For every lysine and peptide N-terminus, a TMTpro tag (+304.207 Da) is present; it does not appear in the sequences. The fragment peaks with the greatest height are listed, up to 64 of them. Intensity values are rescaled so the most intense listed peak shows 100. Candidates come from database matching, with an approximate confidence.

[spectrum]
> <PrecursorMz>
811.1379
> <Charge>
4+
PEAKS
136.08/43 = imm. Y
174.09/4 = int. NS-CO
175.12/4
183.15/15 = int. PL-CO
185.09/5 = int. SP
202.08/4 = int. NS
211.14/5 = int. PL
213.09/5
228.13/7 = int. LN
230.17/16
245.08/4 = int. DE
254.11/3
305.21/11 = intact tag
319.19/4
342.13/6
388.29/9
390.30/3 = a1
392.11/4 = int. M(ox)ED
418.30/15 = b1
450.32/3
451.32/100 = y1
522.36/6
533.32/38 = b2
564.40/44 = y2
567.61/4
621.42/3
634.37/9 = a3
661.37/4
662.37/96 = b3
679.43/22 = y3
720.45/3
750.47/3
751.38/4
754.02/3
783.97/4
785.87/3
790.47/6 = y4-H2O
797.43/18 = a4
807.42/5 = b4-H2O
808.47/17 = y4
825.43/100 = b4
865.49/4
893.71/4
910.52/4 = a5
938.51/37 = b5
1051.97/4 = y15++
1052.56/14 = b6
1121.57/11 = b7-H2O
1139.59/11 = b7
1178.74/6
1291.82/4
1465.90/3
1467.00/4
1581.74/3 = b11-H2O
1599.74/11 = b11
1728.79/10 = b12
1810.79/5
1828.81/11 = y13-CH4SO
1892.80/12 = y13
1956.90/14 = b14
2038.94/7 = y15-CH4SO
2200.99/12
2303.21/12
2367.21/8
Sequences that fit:
- LDEYLNSPLPDEIDENSM(ox)EDIK, carrying a calcium ion in place of two protons (+37.947 Da) at an undetermined site 90%
From protein: Chloride intracellular channel protein 4 (Clic4, Q9QYB1) | Protein positions: 151-172 | Taxon: Mus musculus | Measured neutral mass: 3240.522 Da

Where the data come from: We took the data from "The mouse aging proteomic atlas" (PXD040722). Organism of origin: Mus musculus. Experimental condition: strain: C57BL/6J; genotype: wild type; mixed in run: ages 6, 15, 24 and 30 months. Proteins were subjected to digestion with trypsin. The data come from Orbitrap Fusion Lumos.